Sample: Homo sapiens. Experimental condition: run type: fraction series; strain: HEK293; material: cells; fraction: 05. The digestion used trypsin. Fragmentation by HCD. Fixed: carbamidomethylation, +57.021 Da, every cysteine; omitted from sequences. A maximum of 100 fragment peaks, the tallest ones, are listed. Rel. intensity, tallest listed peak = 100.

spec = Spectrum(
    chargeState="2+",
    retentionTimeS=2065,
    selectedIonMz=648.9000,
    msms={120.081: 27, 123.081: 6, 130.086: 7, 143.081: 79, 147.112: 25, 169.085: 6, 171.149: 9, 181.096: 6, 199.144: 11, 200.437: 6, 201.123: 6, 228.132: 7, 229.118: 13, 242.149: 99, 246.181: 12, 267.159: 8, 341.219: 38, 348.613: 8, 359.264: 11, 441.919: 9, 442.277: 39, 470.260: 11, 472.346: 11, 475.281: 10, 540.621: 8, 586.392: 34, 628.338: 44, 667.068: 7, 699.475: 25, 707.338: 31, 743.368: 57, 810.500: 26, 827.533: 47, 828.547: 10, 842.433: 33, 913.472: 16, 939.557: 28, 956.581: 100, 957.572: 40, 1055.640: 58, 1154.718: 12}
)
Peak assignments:
mz,ion
130.086,y1-NH3
143.081,b1
147.112,y1
171.149,internal VV-CO
199.144,internal VV
201.123,internal VE-CO
228.132,internal LN
229.118,internal VE
242.149,b2
246.181,y2
341.219,b3
359.264,y3
470.260,b4
472.346,y4
586.392,y5
699.475,y6
810.500,y7-NH3
827.533,y7
939.557,y8-NH3
956.581,y8
1055.640,y9
1154.718,y10
Suggested sequence: (carb)-VVVEQLNLLVK (prob. 0.99)
Modified residues: carbamylation on the N-terminus
Molecular formula: C59H105N15O17
Theoretical neutral mass: 1295.7813 Da
Explained intensity: 64%
Bond coverage: 10 of 10
Source protein: Mannose-6-phosphate isomerase (MPI, P34949)
Neutral mass: 1295.785 Da
Stretches of unproven order: none